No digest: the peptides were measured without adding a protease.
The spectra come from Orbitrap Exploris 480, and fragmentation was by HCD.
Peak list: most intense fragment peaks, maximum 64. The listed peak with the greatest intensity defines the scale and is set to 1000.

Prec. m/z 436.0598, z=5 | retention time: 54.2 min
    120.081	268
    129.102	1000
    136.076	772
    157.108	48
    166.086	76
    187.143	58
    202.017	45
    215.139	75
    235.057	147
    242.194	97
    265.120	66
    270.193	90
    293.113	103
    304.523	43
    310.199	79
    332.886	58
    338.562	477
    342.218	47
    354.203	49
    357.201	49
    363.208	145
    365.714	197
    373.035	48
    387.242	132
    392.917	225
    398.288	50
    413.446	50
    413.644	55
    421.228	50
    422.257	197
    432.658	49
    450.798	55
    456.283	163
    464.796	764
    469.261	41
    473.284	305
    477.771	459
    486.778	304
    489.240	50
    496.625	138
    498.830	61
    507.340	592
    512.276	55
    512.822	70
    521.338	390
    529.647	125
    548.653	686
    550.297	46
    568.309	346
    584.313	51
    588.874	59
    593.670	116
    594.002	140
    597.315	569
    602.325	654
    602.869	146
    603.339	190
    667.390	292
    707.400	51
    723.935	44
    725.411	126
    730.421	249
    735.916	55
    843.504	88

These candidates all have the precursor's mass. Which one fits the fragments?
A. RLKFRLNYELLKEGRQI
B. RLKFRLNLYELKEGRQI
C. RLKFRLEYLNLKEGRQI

Result: B, RLKFRLNLYELKEGRQI. Matched ions (b and y): 13 for A, 17 for B and 11 for C.

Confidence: 99%
Interpreted peaks:
imm. Y 136.076
b7(2+) 464.796
y5 602.325
y8-H2O(2+) 477.771
b8(2+) 521.338
y9(2+) 568.309
y4 473.284
y8(2+) 486.778
b10(2+) 667.390
imm. F 120.081
y6 730.421
y6(2+) 365.714
y7(2+) 422.257
b7-NH3(2+) 456.283
b9(2+) 602.869
y14(3+) M+1 594.002
y14(3+) 593.670
internal YE 293.113
b2 270.193
y7 843.504
b7(3+) 310.199
b8-NH3(2+) 512.822
internal YE-CO 265.120
y5-H2O 584.313
b3 398.288
p-NH3(5+) 432.658
y6-NH3(2+) 357.201
b11(2+) 723.935